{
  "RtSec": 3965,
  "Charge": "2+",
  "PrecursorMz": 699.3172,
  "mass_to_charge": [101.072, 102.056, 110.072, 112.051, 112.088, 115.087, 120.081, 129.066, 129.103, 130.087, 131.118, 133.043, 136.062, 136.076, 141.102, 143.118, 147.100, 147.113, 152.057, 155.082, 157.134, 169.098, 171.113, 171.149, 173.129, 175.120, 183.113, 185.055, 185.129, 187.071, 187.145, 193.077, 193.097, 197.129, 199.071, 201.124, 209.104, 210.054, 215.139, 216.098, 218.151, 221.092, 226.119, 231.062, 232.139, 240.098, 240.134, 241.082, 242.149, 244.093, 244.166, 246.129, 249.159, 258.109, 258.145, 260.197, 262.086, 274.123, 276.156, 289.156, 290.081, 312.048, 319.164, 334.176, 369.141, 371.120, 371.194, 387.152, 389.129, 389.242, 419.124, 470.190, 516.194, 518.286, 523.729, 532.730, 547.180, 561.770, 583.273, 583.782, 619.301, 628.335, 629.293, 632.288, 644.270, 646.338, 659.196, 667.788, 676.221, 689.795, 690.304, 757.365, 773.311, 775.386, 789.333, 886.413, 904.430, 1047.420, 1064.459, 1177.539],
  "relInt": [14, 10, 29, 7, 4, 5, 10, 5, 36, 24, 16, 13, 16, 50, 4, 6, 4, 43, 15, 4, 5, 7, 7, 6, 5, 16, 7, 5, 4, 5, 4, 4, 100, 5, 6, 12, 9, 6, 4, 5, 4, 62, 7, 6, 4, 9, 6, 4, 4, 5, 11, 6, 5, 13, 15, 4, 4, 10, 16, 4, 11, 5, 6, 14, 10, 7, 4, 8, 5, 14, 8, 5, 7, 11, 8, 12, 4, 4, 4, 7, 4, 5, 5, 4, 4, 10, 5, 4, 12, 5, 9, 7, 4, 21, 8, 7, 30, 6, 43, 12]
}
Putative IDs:
- GYLC[Carbamidomethyl]EEQEIEK: very high, 99%
Modified residues: carbamidomethylation on C4 | Explained intensity: 62% | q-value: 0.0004 | Organism: Caenorhabditis elegans | Stretches of unproven order: G1-Y2
Fragment assignments:
101.072: imm. Q
102.056: imm. E
129.103: y1-H2O
130.087: y1-NH3
133.043: imm. C(cam)
136.076: imm. Y
147.113: y1
193.097: a2
221.092: b2
240.098: int. EQ-H2O
246.129: int. LC[Carbamidomethyl]-CO
258.109: int. EQ
258.145: y2-H2O
262.086: int. C[Carbamidomethyl]E-CO
274.123: int. LC[Carbamidomethyl]
276.156: y2
290.081: int. C[Carbamidomethyl]E
334.176: b3
369.141: int. EEQ-H2O
371.194: int. QEI
387.152: int. EEQ
389.242: y3
419.124: int. C[Carbamidomethyl]EE
516.194: int. EEQE
518.286: y4
523.729: y8-H2O 2+
532.730: y8 2+
547.180: int. C[Carbamidomethyl]EEQ
628.335: y5-H2O
646.338: y5
690.304: parent-H2O 2+
757.365: y6-H2O
775.386: y6
886.413: y7-H2O
904.430: y7
1047.420: y8-NH3
1064.459: y8
1177.539: y9

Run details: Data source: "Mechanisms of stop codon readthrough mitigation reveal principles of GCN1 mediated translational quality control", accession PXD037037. Organisms in this study: Caenorhabditis elegans and Homo sapiens. Proteins were digested with trypsin. Peptides were fragmented with HCD and the spectra were recorded on Q Exactive HF.